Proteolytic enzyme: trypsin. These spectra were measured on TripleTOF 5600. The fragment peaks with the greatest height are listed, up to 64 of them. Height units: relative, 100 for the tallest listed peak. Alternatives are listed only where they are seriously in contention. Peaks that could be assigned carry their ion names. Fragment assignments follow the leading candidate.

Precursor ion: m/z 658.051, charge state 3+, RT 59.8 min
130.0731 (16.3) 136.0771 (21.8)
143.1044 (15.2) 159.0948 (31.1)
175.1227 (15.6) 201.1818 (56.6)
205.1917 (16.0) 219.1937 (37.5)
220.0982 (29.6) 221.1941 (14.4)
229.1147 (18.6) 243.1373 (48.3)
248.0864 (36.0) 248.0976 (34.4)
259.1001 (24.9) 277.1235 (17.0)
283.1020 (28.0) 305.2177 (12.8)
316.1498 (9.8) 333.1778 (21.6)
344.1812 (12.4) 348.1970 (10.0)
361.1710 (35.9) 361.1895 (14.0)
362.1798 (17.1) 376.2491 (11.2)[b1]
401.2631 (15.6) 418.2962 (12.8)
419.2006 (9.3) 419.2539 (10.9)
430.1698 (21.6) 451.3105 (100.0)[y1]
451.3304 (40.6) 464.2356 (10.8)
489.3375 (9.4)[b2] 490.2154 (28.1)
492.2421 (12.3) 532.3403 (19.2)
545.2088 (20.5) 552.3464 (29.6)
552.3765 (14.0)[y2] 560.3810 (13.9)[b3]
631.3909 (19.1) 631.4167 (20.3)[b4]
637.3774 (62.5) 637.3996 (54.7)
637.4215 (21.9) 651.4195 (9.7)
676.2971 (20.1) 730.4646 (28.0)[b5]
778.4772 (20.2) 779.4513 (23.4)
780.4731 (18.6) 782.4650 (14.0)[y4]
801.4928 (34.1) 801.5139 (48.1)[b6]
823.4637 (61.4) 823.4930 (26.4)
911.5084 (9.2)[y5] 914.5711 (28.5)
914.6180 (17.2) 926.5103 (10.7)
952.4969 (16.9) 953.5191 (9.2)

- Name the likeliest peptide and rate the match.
  [+304.2054]-ALAAVALFEMVTK[+304.2054] (prob. 0.99)

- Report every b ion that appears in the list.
  b1, b2, b3, b4, b5 and b6.

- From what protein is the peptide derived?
  Nudix hydrolase domain-containing protein (Ahy_B01g053907, A0A445ASU9), residues 854 to 866.

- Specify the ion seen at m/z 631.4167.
  The peak at m/z 631.4167 belongs to b4, i.e. the first 4 residues (ALAA), charge 1+.

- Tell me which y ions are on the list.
  y1, y2, y4 and y5.